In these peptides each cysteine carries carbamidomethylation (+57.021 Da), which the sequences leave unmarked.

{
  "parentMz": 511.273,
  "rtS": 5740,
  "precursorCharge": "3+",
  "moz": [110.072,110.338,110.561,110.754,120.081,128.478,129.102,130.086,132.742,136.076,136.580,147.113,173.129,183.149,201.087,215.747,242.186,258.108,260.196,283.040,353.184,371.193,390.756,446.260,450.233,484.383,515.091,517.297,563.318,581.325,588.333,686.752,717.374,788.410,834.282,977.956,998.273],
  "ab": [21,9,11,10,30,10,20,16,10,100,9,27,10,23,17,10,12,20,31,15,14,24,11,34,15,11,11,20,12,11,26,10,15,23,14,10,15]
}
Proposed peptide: QLEPIYAEAAGELK (99%)
Molecular formula: C69H110N16O23 | Share of listed intensity explained: 64% | Backbone bonds with an ion: 9 of 13 | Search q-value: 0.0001
Identified fragments: 147.11 is y1, 260.20 is y2, 446.26 is y4, 517.30 is y5, 588.33 is y6, 717.37 is y7, 788.41 is y8, 371.19 is b3, 581.33 is b5, 129.10 is y1-H2O, 130.09 is y1-NH3, 242.19 is y2-H2O, 353.18 is b3-H2O, 450.23 is b4-H2O, 563.32 is b5-H2O, 201.09 is internal-AE, 258.11 is internal-AGE, 136.08 is immonium Y

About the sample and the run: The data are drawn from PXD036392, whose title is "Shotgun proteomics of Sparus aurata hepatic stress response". Sample source (organism): Sparus aurata. The sample: material: liver; trial: overcrowding; time: 54 days. enzyme=trypsin. Tandem mass spectra were obtained on Q Exactive.